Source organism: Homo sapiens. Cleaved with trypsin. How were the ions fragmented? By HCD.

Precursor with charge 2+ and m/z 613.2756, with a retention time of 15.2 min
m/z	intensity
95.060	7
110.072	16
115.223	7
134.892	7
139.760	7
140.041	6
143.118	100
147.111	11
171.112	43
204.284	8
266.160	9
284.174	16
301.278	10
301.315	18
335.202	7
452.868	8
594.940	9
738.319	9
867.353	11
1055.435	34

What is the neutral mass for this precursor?
1224.537 Da; that is (m/z − 1.00728) times 2.

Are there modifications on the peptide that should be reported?
No, there is none to report.

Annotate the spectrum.
147.11 → y1
284.17 → y2
738.32 → y6
867.35 → y7
1055.44 → y9
171.11 → b2
266.16 → y2-H2O
143.12 → a2
110.07 → imm. H

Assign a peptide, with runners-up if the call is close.
AVSTEDDSHHK
Confidence: confident
Not ruled out: none

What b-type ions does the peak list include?
b2.

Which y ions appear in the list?
y1, y2, y6, y7 and y9.